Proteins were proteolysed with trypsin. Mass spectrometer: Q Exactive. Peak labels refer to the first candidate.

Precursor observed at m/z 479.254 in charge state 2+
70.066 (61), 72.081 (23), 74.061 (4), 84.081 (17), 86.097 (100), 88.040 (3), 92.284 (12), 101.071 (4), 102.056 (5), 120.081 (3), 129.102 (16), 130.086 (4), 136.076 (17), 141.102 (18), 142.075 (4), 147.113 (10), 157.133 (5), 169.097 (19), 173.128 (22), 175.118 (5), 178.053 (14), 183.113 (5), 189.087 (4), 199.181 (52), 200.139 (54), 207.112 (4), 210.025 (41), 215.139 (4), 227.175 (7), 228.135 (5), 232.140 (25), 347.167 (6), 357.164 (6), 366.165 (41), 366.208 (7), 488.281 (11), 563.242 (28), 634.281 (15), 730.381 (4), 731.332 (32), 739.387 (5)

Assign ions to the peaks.
imm(P) 70.066; imm(T) 74.061; imm(L/I) 86.097; imm(D) 88.040; int(PA-CO) 141.102; int(PA) 169.097; y1 175.118; a2 199.181; b2 227.175; y2 232.140; y3 347.167; y7-H2O²⁺ 357.164; y7²⁺ 366.165; y5 563.242; y6 634.281; y7 731.332

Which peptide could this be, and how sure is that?
LIPATDDGR 99%